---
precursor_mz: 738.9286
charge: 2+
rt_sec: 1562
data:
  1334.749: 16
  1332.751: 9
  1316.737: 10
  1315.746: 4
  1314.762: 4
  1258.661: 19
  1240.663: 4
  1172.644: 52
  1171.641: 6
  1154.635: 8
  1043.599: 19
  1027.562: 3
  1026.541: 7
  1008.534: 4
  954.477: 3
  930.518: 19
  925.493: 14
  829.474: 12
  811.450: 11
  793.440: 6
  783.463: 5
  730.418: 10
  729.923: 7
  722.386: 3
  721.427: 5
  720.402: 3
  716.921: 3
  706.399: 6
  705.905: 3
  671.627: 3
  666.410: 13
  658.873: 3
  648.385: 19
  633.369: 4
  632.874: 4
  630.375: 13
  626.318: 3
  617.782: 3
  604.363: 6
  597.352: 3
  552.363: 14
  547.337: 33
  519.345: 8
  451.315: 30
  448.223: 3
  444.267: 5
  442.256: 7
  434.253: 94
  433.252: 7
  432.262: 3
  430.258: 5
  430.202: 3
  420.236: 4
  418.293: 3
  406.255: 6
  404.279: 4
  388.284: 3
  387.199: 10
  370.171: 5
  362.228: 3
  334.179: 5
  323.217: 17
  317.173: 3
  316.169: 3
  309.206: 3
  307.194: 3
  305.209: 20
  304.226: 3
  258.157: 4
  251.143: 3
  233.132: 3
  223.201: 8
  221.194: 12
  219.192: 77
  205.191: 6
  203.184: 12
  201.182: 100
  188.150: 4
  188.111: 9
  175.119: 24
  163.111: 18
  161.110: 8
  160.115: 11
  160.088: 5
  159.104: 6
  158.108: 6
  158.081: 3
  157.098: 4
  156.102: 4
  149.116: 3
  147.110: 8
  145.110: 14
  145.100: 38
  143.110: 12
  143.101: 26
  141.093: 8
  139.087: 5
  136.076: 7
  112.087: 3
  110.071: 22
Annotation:
451.315 → y1 +K(itraq8)
552.363 → y2 +T
666.410 → y3 +N
829.474 → y4 +Y
930.518 → y5 +T
1043.599 → y6 +I
434.253 → b1 +(itraq8)-E
547.337 → b2 +I
648.385 → b3 +T
811.450 → b4 +Y
925.493 → b5 +N
1026.541 → b6 +T
630.375 → b3-H2O
793.440 → b4-H2O
1008.534 → b6-H2O
406.255 → a1
519.345 → a2
729.923 → parent-H2O²⁺
730.418 → parent-NH3²⁺
136.076 → immonium Y
305.209 → whole tag
Match: (itraq8)-EITYNTK(itraq8) (confident)
Chemical formula: C52[13C]14H109N15[15N]2O20; Calculated mass: 1475.8445 Da; Precursor error: -1.3 ppm; Bonds covered: 6 of 6; Source protein: Beta-1,3-glucan-binding protein (C7M84_006714, A0A3R7PKG4); Taxon: Penaeus vannamei

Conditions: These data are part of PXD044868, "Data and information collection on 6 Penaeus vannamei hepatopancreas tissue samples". Sample from Penaeus vannamei. Sample details: material: hepatopancreas; treatment: white spot syndrome virus infection; time: 12 h post infection. Proteins were proteolysed with trypsin. Instrument | Q Exactive HF.